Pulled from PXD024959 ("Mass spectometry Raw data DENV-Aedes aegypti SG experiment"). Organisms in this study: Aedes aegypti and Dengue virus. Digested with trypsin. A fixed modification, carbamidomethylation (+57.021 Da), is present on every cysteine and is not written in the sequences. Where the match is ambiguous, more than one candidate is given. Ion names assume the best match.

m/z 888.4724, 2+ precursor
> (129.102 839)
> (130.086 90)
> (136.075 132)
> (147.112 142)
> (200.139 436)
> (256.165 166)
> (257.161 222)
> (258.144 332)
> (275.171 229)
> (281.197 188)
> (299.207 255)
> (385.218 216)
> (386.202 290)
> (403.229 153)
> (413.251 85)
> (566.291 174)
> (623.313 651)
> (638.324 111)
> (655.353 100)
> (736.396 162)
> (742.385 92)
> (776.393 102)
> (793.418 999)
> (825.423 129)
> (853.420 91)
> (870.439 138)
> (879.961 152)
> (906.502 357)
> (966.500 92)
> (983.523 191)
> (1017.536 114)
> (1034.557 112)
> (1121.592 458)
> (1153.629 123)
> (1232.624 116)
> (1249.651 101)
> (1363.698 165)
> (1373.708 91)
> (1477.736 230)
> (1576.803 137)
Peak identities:
129.102,y1-H2O
130.086,y1-NH3
136.075,imm. Y
147.112,y1
200.139,b2
257.161,y2-H2O
258.144,y2-NH3
275.171,y2
281.197,b3-H2O
299.207,b3
385.218,y3-H2O
386.202,y3-NH3
403.229,y3
413.251,b4
566.291,y4
623.313,y5
638.324,b6-NH3
655.353,b6
736.396,y6
742.385,b7
776.393,y7-NH3
793.418,y7
853.420,b8-NH3
870.439,b8
879.961,parent-NH3^2
906.502,y8
966.500,b9-NH3
983.523,b9
1017.536,y9-NH3
1034.557,y9
1121.592,y10
1153.629,b11
1232.624,y11-NH3
1249.651,y11
1363.698,y12
1373.708,b13
1477.736,y13
1576.803,y14
Top candidate: AKVNNQSQIGLGYQQK
Match probability: 0.99
Molecular formula: C76H126N24O25
Mass error: -1.3 ppm
Explained intensity: 97%
Stretches of unproven order: A1-K2